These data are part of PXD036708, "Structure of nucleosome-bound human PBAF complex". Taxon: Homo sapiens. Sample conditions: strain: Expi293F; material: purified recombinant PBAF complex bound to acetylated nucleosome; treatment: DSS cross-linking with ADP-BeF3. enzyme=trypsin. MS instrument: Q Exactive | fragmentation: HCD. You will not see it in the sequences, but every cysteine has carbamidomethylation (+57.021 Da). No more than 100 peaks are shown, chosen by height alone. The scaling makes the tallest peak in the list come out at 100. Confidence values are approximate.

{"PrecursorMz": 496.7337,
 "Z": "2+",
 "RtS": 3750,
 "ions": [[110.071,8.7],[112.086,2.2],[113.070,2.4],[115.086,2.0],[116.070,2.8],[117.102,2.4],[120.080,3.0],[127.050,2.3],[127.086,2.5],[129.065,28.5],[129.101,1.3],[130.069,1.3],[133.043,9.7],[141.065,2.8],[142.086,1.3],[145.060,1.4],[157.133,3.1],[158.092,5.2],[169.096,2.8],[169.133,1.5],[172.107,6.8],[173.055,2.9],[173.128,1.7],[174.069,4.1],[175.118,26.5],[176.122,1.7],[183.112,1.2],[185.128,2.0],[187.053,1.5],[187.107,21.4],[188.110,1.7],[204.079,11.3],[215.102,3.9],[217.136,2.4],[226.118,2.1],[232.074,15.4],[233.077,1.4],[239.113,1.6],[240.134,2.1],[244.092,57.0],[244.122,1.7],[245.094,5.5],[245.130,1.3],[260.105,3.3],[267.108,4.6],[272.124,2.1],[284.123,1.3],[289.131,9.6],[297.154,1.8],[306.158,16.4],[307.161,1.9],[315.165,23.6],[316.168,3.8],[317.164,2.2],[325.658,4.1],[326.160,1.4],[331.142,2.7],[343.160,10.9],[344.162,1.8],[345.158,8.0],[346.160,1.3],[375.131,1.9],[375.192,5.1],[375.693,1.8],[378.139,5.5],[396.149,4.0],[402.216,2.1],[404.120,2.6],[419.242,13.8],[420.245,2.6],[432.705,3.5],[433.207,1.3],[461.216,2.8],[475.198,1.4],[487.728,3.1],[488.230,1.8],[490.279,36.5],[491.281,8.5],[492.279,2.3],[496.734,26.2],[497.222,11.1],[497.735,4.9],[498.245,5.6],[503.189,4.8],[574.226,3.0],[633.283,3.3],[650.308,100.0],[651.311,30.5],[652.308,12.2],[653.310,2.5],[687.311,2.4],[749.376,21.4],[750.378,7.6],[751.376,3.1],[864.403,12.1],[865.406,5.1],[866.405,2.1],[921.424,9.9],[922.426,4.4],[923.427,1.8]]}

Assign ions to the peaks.
112.086: immonium R-NH3
129.065: b2
130.069: b2 isotope
133.043: immonium C(cam)
145.060: int(GD-CO)
157.133: int(AI-CO)
158.092: y1-NH3
173.055: int(GD)
175.118: y1
176.122: y1 isotope
185.128: int(AI)
187.107: int(DV-CO)
188.110: int(DV-CO) isotope
204.079: int(CA-CO)
215.102: int(DV)
217.136: int(IM-CO)
232.074: int(CA)
233.077: int(CA) isotope
244.092: b3
245.094: b3 isotope
245.130: int(IM)
260.105: int(VC)
272.124: int(GDV)
289.131: y2-NH3
306.158: y2
307.161: y2 isotope
315.165: a4
316.168: int(AIM)
325.658: y5^2+
326.160: y5^2+ isotope
331.142: int(VCA)
343.160: b4
344.162: b4 isotope
345.158: int(CAI)
346.160: int(CAI) isotope
375.131: int(DVC)
375.192: y6^2+
375.693: y6^2+ isotope
402.216: y3-NH3
419.242: y3
420.245: y3 isotope
432.705: y7^2+
433.207: y7^2+ isotope
461.216: y8^2+
475.198: a5
487.728: precursor-H2O^2+
488.230: precursor-H2O^2+ isotope
490.279: y4
491.281: y4 isotope
496.734: precursor^2+
503.189: b5
574.226: b6
633.283: y5-NH3
650.308: y5
651.311: y5 isotope
687.311: b7
749.376: y6
750.378: y6 isotope
751.376: y6 2nd isotope
864.403: y7
865.406: y7 isotope
866.405: y7 2nd isotope
921.424: y8
922.426: y8 isotope
923.427: y8 2nd isotope

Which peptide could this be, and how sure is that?
AGDVCAIMR, 0.99

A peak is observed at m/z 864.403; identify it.
m/z 864.403 represents y7, namely the last 7 residues (DVCAIMR), charge 1+.

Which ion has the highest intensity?
m/z 650.308 is assigned as y5, that is, the last 5 residues (CAIMR), charge 1+.